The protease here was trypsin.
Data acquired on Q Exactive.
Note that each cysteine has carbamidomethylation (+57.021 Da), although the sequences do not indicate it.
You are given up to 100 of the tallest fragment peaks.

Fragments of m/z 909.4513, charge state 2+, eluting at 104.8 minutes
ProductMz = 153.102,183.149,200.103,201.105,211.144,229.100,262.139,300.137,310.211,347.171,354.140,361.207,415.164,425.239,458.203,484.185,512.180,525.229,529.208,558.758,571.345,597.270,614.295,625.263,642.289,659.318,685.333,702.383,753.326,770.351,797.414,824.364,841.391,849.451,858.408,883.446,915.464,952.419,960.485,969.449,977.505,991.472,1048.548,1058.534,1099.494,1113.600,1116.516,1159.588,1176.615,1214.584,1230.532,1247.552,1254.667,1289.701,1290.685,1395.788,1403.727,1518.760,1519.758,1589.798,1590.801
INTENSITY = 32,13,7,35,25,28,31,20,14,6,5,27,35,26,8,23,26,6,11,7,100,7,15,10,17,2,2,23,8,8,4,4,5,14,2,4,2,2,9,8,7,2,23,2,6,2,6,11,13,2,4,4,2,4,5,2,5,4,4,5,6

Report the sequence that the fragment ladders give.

The precursor at m/z 909.4513, charge 2+, has a neutral mass of 1816.888 Da.

y ions in order from the C-terminus, measured from water plus a proton (19.018):
y2 262.139: +243.121 = tentatively D + K, or R + S, order unknown
y3 361.207: +99.068 = V
y5 571.345: +210.138 = tentatively L/I + P, order unknown
y6 702.383: +131.038 = M
y7 849.451: +147.068 = F
y8 977.505: +128.054 = Q
y9 1048.548: +71.043 = A
y10 1176.615: +128.067 = Q
y11 1289.701: +113.086 = L/I
y12 1403.727: +114.026 = N
y13 1518.760: +115.033 = D
y14 1589.798: +71.038 = A
Last y ion to whole peptide (MH+): 228.10 = tentatively D + L/I, or E + V, or M + P, or N + N, order unknown

The b-ion series, read from the N-terminus, with a start of 1.007 (one proton):
b2 229.100: +228.093 = tentatively D + L/I, or E + V, or M + P, or N + N, order unknown
b3 300.137: +71.037 = A
b4 415.164: +115.027 = D
b5 529.208: +114.044 = N
b6 642.289: +113.081 = L/I
b7 770.351: +128.062 = Q
b8 841.391: +71.040 = A
b9 969.449: +128.058 = Q
b10 1116.516: +147.067 = F
b11 1247.552: +131.036 = M

Reading, N- to C-terminus: <228.093>ADNLQAQFM<210.138>V<243.121> (unresolved stretches are given as masses). L is written for L/I.

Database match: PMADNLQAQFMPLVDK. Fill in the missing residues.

- PM: calculated 228.093, observed 228.093
- PL: calculated 210.137, observed 210.138
- DK: calculated 243.122, observed 243.121
Whole peptide: calculated 1816.885 Da, measured 1816.888.

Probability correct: 99%
Fragment ions:
- PL-CO internal, 183.149
- QA internal, 200.103
- a2, 201.105
- PL internal, 211.144
- b2, 229.100
- y2, 262.139
- b3, 300.137
- PLV internal, 310.211
- AQF internal, 347.171
- y3, 361.207
- b4, 415.164
- PLVD internal, 425.239
- b5-NH3, 512.180
- b5, 529.208
- y5, 571.345
- a6, 614.295
- b6-NH3, 625.263
- b6, 642.289
- y6, 702.383
- b7-NH3, 753.326
- b7, 770.351
- b8-NH3, 824.364
- b8, 841.391
- y7, 849.451
- b9-NH3, 952.419
- y8-NH3, 960.485
- b9, 969.449
- y8, 977.505
- y9, 1048.548
- b10-NH3, 1099.494
- b10, 1116.516
- y10-NH3, 1159.588
- y10, 1176.615
- b11-NH3, 1230.532
- b11, 1247.552
- y11, 1289.701
- y12, 1403.727
- y13, 1518.760
- y13 iso1, 1519.758
- y14, 1589.798
- y14 iso1, 1590.801